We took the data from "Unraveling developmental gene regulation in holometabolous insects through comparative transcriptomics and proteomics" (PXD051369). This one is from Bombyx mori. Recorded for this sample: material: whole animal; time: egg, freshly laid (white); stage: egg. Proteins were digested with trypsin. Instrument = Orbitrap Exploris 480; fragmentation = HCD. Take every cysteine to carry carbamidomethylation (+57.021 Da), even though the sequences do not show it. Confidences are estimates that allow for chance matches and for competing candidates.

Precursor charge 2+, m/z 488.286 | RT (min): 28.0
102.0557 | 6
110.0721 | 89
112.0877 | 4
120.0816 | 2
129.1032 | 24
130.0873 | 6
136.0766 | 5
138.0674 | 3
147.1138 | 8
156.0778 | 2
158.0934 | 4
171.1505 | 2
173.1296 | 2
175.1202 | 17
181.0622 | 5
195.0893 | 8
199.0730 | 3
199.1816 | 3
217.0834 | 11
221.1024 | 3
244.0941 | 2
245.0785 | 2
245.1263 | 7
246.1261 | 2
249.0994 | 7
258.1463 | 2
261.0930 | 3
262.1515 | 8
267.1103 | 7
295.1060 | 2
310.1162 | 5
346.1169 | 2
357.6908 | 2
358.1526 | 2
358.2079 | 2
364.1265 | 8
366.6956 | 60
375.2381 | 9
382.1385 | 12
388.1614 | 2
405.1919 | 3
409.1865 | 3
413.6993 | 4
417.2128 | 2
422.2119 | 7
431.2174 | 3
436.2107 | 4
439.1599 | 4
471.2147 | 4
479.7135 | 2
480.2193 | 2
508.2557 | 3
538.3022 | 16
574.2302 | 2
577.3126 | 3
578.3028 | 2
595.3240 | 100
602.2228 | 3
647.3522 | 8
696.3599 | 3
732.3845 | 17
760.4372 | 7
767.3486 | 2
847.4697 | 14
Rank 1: KSIGTNLSR (confidence 0.90)
PTMs: none
Bonds covered: 6 of 8
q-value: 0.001
Protein: 3-hydroxyacyl-CoA dehydrogenase (3HCD, E9NYX5)
Measured neutral mass: 974.557 Da
Residues whose order the peaks leave open: G4-N6
Marked peaks: 112.0877: imm(R-NH3) | 158.0934: y1-NH3 | 175.1202: y1 | 245.1263: y2-NH3 | 262.1515: y2 | 358.2079: y3-NH3 | 375.2381: y3 | 647.3522: y6 | 760.4372: y7 | 847.4697: y8
Further peaks fit a co-eluting peptide: DEHGYISR/2 at m/z 488.73, with 245.0785: b2 | 382.1385: b3 | 439.1599: b4 | 538.3022: y4 | 595.3240: y5 | 602.2228: b5 | 732.3845: y6